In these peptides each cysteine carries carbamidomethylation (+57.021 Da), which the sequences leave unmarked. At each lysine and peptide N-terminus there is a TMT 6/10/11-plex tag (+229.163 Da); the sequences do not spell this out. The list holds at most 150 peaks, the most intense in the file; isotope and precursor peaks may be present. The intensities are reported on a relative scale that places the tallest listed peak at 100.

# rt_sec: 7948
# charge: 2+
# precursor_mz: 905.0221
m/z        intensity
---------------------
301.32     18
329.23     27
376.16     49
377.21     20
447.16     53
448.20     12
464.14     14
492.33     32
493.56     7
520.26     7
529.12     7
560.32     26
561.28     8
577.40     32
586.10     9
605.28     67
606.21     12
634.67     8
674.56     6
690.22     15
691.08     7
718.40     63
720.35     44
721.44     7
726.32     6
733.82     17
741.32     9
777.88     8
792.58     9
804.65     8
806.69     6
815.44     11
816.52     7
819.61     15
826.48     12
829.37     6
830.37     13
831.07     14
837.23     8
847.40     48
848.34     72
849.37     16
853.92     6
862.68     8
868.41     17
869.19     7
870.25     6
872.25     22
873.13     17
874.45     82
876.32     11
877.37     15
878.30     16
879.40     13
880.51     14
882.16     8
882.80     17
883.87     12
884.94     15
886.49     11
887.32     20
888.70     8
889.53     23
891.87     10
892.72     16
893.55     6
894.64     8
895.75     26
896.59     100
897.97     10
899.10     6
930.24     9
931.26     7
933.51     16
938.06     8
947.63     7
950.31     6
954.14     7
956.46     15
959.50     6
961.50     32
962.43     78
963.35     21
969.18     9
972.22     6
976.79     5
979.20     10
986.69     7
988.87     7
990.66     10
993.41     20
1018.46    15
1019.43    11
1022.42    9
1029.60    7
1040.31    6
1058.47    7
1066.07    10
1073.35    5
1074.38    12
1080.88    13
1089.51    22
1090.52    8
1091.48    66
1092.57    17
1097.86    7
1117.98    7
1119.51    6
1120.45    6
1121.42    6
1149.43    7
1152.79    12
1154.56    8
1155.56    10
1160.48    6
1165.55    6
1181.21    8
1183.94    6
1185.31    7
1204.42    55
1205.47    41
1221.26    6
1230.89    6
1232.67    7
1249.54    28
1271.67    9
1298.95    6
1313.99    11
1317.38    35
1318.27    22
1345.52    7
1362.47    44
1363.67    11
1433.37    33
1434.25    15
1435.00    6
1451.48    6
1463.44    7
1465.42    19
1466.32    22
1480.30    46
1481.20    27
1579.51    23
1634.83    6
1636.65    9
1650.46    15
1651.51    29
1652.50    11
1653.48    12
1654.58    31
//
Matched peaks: 329.23 b1, 376.16 y1, 447.16 y2, 448.20 y2 13C, 464.14 a2, 492.33 b2, 560.32 y3, 561.28 y3 13C, 577.40 a3, 605.28 b3, 606.21 b3 13C, 718.40 b4, 720.35 y4, 721.44 y4 13C, 829.37 b5-H2O, 847.40 b5, 848.34 y6, 849.37 y6 13C, 961.50 b6, 962.43 y7, 963.35 y7 13C, 1018.46 b7, 1019.43 b7 13C, 1089.51 b8, 1090.52 b8 13C, 1091.48 y8, 1092.57 y8 13C, 1204.42 y9, 1205.47 y9 13C, 1249.54 b9, 1345.52 b10-NH3
Suggested sequence: VYLLENGACIAK [probable]; else VYLLENGACLAK [unlikely]
Elemental formula: C76[13C]8H139N17[15N]2O22S
Mass error: +1.4 ppm
Order not fixed by the main ion series: none

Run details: The study's record names Homo sapiens and Mus musculus. Urea lysis, reduction/alkylation, methanol-chloroform precipitation, LysC/trypsin digestion, TMT10-plex labelling, basic-pH reversed-phase fractionation (12 fractions), nanoLC C18 with SPS-MS3 on an Orbitrap Fusion. Recorded for this sample: material: hippocampus; tmt channels: Ubqln2 knockout and wild type littermates mixed; method: TMT10-plex SPS-MS3, Orbitrap Fusion; fraction: 4. Protease used: trypsin. Peptides were fragmented with CID. Fragment m/z values are accurate only to about 0.5.